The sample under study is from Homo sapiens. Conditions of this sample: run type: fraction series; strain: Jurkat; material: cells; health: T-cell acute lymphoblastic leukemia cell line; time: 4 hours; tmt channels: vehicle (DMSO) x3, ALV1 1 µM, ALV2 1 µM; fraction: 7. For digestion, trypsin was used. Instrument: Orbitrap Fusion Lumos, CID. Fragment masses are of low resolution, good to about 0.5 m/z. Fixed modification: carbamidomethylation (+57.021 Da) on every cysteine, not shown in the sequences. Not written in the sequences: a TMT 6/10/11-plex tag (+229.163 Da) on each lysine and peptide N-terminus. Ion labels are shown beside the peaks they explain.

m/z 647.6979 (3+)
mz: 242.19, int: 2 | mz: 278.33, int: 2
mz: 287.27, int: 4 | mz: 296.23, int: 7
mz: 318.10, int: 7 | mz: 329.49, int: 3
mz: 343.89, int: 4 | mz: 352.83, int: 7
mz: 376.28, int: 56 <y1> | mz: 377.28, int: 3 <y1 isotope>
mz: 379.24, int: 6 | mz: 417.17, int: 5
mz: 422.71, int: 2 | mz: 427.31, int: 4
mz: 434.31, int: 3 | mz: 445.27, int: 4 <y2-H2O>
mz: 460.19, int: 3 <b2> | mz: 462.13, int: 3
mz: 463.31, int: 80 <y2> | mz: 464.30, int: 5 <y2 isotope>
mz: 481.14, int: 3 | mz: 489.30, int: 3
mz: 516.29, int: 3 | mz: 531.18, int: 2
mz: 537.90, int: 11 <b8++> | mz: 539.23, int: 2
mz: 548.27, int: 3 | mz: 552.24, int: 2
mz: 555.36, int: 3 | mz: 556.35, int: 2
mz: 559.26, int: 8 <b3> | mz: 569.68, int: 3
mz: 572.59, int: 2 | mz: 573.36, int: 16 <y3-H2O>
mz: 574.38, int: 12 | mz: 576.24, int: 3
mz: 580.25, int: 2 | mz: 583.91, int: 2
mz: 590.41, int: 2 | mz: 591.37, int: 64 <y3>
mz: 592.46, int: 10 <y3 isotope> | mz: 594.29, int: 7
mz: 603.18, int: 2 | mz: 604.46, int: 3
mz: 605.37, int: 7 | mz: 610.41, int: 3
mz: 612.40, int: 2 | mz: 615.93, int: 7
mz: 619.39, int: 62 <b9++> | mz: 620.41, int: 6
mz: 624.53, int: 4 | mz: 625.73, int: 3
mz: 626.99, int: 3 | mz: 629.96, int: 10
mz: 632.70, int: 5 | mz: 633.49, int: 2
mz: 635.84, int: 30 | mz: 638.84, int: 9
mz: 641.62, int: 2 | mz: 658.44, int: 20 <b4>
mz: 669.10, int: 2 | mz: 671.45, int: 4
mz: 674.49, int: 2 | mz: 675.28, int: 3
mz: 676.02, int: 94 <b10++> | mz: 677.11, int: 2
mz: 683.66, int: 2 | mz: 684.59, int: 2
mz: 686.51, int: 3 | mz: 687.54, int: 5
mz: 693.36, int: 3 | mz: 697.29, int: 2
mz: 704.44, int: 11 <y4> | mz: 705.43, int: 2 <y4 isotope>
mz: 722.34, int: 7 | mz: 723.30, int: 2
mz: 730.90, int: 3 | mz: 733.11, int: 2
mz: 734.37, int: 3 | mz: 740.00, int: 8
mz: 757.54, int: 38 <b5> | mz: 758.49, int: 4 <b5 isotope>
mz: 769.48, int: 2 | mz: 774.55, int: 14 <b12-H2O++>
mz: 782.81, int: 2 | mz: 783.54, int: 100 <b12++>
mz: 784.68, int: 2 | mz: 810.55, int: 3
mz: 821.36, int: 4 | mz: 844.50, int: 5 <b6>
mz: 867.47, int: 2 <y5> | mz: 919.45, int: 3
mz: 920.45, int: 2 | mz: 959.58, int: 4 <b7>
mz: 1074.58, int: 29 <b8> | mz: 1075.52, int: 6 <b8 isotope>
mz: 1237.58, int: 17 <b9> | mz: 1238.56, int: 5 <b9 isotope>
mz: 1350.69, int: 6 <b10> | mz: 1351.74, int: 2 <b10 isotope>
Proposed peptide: MVVVVSDDYLQSK
Reliability: secure, 99%
PTMs: only the fixed ones
Monoisotopic mass: 1940.0694 Da
Mass error: +1.2 ppm
Matched intensity: 71%
Bonds covered: 11 of 12
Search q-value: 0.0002
Source protein: Myeloid differentiation primary response protein MyD88 (MYD88, Q99836)
Species: Homo sapiens
Measured neutral mass: 1940.072 Da